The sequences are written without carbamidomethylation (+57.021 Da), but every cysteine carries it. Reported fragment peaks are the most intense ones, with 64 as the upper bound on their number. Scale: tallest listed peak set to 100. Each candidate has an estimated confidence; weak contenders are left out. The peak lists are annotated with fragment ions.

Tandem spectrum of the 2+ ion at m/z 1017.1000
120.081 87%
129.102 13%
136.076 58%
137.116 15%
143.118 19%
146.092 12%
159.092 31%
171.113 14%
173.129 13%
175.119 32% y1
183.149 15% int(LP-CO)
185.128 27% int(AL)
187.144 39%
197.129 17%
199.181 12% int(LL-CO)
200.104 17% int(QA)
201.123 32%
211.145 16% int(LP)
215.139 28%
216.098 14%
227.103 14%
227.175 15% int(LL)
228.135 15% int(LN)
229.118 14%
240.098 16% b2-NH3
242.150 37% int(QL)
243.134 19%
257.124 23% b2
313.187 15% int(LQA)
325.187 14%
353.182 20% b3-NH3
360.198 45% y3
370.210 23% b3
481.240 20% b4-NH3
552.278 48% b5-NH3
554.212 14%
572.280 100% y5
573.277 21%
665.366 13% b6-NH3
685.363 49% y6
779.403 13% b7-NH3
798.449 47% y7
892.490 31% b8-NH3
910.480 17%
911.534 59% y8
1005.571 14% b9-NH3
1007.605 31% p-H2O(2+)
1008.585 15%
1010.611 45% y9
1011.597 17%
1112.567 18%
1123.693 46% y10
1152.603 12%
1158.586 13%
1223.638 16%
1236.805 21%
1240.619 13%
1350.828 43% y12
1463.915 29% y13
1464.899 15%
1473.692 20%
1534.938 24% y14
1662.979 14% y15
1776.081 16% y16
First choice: QQLQALNLLVILLPDANR as its M+1 isotope [high, 85%]
Formula: C91H158N26O26; Intensity explained: 59%; From protein: Rho GTPase-activating protein 18 (ARHGAP18, Q8N392); Measured neutral mass: 2032.185 Da (M+1 peak)

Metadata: The material is from Homo sapiens. SILAC (light, medium, heavy) labelled cells pulsed with AHA and chased; newly synthesised proteins enriched, some samples eluted at 125 mM and 500 mM steps; LC-MS/MS on Q Exactive. Sample details: material: cells. The proteins had been digested by trypsin. Fragmented using HCD.